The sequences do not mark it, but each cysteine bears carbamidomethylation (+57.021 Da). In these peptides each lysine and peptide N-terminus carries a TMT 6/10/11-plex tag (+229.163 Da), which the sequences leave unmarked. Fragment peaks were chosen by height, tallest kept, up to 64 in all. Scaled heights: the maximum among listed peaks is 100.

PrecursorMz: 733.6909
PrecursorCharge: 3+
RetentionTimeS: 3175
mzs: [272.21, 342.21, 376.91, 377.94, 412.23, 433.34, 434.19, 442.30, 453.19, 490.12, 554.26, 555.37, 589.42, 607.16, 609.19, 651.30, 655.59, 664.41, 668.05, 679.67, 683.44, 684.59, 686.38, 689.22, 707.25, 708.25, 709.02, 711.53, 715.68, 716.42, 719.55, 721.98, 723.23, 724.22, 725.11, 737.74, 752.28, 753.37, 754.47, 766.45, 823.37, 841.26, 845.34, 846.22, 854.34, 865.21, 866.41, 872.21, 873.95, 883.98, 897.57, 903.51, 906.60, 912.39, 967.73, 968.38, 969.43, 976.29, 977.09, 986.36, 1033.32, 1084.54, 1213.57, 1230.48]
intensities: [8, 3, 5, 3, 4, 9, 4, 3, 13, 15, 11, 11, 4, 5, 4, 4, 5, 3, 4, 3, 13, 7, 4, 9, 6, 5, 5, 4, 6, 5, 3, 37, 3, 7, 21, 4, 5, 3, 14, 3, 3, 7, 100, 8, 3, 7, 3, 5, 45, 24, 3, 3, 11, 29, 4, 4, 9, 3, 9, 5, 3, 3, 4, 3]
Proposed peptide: VLLQASQDENFGNTT[+79.9663]PR
Estimated probability: 95%
Calculated monoisotopic mass: 2198.0572 Da
Precursor mass error: -2.9 ppm
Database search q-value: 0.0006
Protein's organism: Homo sapiens
Fragment assignments: y2 272.21, y3 453.19, y4 554.26, y6 725.11, y7 872.21, y8 986.36, y10 1230.48, b2 442.30, b3 555.37, b4 683.44, b5 754.47, b7 969.43, b8 1084.54, b9 1213.57, b10++ 664.41, b12++ 766.45, b14++ 873.95, y6-H2O 707.25, y7-H2O 854.34, b4 iso1 684.59

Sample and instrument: The biological material was derived from Homo sapiens. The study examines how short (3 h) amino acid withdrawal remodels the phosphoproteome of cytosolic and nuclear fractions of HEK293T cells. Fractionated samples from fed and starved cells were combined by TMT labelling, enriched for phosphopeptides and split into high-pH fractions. The sample: strain: HEK293T; material: cells; extract: phosphopeptide enrichment (Fe-NTA); fraction: 6. Digestion of the proteins employed trypsin. MS2 spectra: CID, acquired on Orbitrap Fusion Lumos. Fragment tolerance: 0.5 m/z.